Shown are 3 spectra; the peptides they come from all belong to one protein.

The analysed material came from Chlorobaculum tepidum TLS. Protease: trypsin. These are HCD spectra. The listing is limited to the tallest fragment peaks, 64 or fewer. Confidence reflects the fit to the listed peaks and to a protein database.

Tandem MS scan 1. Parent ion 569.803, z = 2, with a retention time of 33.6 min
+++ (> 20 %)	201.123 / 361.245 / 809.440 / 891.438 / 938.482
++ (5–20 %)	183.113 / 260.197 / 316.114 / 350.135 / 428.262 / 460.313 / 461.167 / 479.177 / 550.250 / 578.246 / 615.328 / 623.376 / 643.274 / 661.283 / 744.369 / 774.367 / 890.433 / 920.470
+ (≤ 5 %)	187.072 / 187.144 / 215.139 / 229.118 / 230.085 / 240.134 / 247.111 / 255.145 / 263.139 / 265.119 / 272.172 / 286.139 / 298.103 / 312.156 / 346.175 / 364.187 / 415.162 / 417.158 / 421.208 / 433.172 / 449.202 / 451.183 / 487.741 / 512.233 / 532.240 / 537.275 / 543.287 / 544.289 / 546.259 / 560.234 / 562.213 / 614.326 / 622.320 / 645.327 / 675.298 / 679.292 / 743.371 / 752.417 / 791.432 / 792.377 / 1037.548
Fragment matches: 260.20 is y2 | 361.25 is y3 | 460.31 is y4 | 623.38 is y5 | 752.42 is y6 | 809.44 is y7 | 938.48 is y8 | 1037.55 is y9 | 201.12 is b2 | 679.29 is b6 | 791.43 is y7-H2O | 920.47 is y8-H2O | 183.11 is b2-H2O | 312.16 is b3-H2O | 661.28 is b6-H2O | 187.07 is internal EG | 187.14 is internal TL-CO | 215.14 is internal TL | 229.12 is internal VE | 263.14 is internal YV | 286.14 is internal VEG | 298.10 is internal EGE-H2O | 316.11 is internal EGE | 346.18 is internal YVT-H2O | 350.14 is internal GEY | 364.19 is internal YVT | 449.20 is internal GEYV | 479.18 is internal EGEY
First choice: TVEGEYVTLK (prob. 99%)
Looks chimeric with: VM(ox)FEADGVPR, charge 2, m/z 568.77; its peaks: 247.11 is b2 | 272.17 is y2 | 428.26 is y4 | 543.29 is y5 | 614.33 is y6 | 743.37 is y7 | 890.43 is y8

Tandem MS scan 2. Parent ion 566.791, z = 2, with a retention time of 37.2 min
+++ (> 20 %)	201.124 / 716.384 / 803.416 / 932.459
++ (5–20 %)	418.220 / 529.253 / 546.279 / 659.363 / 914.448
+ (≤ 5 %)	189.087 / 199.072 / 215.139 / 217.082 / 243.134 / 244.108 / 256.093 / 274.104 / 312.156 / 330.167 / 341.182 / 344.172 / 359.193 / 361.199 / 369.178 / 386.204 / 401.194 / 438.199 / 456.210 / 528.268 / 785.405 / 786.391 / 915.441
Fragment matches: 361.20 is y2 | 418.22 is y3 | 546.28 is y4 | 659.36 is y5 | 716.38 is y6 | 803.42 is y7 | 932.46 is y8 | 201.12 is b2 | 330.17 is b3 | 344.17 is y2-NH3 | 401.19 is y3-NH3 | 528.27 is y4-H2O | 529.25 is y4-NH3 | 785.41 is y7-H2O | 786.39 is y7-NH3 | 914.45 is y8-H2O | 915.44 is y8-NH3 | 312.16 is b3-H2O | 456.21 is b5-H2O | 189.09 is internal ES-CO | 199.07 is internal ES-H2O | 215.14 is internal IE-CO | 217.08 is internal ES | 243.13 is internal IE | 244.11 is internal GW | 256.09 is internal ESG-H2O | 274.10 is internal ESG | 386.20 is internal SGLQ
First choice: SIESGLQGWR (prob. 99%)

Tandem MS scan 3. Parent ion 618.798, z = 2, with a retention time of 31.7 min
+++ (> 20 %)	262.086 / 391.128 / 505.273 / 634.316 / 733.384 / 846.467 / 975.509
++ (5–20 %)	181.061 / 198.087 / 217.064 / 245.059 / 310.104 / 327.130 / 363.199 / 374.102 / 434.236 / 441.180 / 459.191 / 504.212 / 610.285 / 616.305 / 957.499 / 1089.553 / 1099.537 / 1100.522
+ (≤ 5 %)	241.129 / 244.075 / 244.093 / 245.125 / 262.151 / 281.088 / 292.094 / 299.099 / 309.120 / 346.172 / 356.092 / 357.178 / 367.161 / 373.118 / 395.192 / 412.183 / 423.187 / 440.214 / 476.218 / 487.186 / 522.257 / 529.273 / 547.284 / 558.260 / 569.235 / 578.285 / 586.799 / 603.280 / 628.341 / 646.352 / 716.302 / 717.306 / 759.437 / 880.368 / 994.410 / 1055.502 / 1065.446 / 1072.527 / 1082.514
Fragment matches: 262.15 is y2 | 363.20 is y3 | 434.24 is y4 | 505.27 is y5 | 634.32 is y6 | 733.38 is y7 | 846.47 is y8 | 975.51 is y9 | 1089.55 is y10 | 262.09 is b2 | 391.13 is b3 | 504.21 is b4 | 603.28 is b5 | 245.13 is y2-NH3 | 346.17 is y3-NH3 | 616.31 is y6-H2O | 957.50 is y9-H2O | 1072.53 is y10-NH3 | 198.09 is b2-CH4SO | 244.08 is b2-H2O | 245.06 is b2-NH3 | 327.13 is b3-CH4SO | 373.12 is b3-H2O | 374.10 is b3-NH3 | 440.21 is b4-CH4SO | 487.19 is b4-NH3 | 476.22 is a4 | 586.80 is p-CH4SO^2 | 610.29 is p-NH3^2 | 244.09 is internal NE | 357.18 is internal NEL
First choice: M(ox)NELVEAATRS (prob. 99%)

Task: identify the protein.
Chaperone protein HtpG (htpG, Q8KE61).

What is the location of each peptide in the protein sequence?
SIESGLQGWR (152-161), TVEGEYVTLK (406-415), MNELVEAATRS (619-629).

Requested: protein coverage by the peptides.
Covered residues: 31/629 (5%).